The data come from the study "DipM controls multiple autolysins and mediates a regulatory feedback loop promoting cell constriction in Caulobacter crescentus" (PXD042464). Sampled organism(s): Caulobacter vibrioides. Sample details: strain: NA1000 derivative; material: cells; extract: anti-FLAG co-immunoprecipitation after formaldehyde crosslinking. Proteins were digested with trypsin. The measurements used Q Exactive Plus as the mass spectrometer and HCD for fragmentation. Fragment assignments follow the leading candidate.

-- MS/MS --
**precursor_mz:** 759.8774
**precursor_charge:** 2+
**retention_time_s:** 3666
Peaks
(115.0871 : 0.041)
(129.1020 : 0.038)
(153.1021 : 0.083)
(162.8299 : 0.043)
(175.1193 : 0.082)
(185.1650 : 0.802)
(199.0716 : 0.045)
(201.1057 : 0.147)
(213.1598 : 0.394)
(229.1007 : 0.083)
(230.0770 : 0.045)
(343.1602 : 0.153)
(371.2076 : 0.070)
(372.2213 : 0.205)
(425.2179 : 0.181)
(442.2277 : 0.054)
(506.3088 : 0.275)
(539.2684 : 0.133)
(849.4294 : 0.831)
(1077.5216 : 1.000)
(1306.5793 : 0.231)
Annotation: y9 = 1077.5216, y7 = 849.4294, a2 = 185.1650, b2 = 213.1598, y4 = 506.3088, y7²⁺ = 425.2179, internal LGGD = 343.1602, internal PM-CO = 201.1057, y9²⁺ = 539.2684, internal PM = 229.1007, y1 = 175.1193, b5 = 442.2277, internal GGD = 230.0770
Plausible peptides: {"VLGGDPMPMDAIFR": 0.90}
Chemical formula: C67H107N17O19S2; Taxon: Caulobacter vibrioides; Observed mass: 1517.740 Da